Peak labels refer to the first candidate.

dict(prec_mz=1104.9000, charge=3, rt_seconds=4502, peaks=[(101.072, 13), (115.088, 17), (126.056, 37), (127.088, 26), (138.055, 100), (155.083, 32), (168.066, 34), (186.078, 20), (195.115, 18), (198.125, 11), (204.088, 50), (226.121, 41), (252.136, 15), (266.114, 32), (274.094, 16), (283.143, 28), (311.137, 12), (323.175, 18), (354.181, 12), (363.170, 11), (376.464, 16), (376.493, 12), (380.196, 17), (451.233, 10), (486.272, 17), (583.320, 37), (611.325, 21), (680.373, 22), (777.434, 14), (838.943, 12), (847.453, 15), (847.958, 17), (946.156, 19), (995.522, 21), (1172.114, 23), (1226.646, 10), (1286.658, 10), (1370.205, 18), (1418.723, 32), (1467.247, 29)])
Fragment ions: 486.272 -> y5, 583.320 -> y6 +P, 680.373 -> y7 +P, 1370.205 -> y27++, 1418.723 -> y28++ +P, 1467.247 -> y29++ +P, 226.121 -> b2 +PQ, 283.143 -> b3 +G, 380.196 -> b4 +P, 266.114 -> b3-NH3, 363.170 -> b4-NH3, 198.125 -> a2, 252.136 -> internal GPP, 323.175 -> internal PPQ, 101.072 -> immonium Q
Proposed sequence: PQGPPPPGKPQGPPPQGDN[Deamidated]KSRSSRSPPGKPQG (prob. 0.40); or PQGPPPPGKPQGPPPQ[Deamidated]GDNKSRSSRSPPGKPQG (prob. 0.25); or PQGPPPPGKPQ[Deamidated]GPPPQGDNKSRSSRSPPGKPQG (prob. 0.25)
Localization is not certain.
Source protein: Basic salivary proline-rich protein 2 (PRB2, P02812) | Position in protein: 150-182 | Organism: Homo sapiens | Observed mass: 3311.678 Da

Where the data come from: Organism: Homo sapiens. Sample conditions: material: induced sputum supernatant. Fragmentation method: HCD.